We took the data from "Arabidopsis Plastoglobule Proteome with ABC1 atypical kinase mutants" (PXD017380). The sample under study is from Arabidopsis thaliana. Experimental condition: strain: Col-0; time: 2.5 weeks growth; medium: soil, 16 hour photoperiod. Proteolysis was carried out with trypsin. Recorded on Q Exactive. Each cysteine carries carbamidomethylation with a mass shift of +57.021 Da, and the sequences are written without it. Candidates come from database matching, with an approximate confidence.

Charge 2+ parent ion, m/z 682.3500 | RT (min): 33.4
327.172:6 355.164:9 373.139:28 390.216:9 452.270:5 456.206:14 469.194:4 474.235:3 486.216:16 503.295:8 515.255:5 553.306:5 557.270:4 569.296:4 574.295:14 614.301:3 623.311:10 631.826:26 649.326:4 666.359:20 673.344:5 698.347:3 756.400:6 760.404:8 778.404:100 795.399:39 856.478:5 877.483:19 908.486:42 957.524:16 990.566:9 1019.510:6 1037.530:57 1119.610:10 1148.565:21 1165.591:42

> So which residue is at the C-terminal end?
Arginine [R].

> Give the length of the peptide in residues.
Length: 11 residues.

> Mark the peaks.
- 503.295: y_4
- 666.359: y_5 +Y
- 795.399: y_6 +E
- 908.486: y_7 +I
- 1037.530: y_8 +E
- 1165.591: y_9 +Q
- 631.826: y_10^2+ +P
- 327.172: b_3 +TPQ
- 569.296: b_5 +EI
- 1148.565: y_9-NH3
- 574.295: y_9-H2O^2+
- 623.311: y_10-NH3^2+
- 673.344: p-H2O^2+
- 355.164: internal PQE

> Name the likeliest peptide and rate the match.
TPQEIEYLTNR (confidence 99%)

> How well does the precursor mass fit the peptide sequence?
Calculated m/z 682.3462 implies an error of +5.5 ppm.

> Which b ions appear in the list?
b3 and b5.

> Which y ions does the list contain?
y4, y5, y6, y7, y8, y9 and y10.